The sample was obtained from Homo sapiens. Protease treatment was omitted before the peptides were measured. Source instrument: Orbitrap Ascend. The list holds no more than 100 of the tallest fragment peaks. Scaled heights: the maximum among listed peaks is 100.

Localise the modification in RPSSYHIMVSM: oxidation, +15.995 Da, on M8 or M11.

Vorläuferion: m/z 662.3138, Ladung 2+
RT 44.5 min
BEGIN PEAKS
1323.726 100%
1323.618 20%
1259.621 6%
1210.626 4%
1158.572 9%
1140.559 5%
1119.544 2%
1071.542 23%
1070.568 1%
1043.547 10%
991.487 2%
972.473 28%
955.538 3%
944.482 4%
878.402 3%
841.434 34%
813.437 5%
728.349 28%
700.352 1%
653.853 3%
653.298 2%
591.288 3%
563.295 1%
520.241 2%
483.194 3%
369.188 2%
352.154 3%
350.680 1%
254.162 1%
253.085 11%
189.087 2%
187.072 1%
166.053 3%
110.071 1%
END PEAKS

The observation of y(2) at 253.085, b(8) at 972.473 and b(9) at 1071.542 is consistent with M11 and inconsistent with M8. The location is M11: RPSSYHIMVSM(ox).

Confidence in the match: 99%
Annotation:
mz,ion
166.053,y(1)
253.085,y(2)
352.154,y(3)
483.194,y(4)
254.162,b(2)
591.288,b(5)
728.349,b(6)
841.434,b(7)
972.473,b(8)
1071.542,b(9)
1158.572,b(10)
189.087,y(2)-CH4SO
1140.559,b(10)-H2O
563.295,a(5)
700.352,a(6)
813.437,a(7)
944.482,a(8)
1043.547,a(9)
1323.618,parent
110.071,H immonium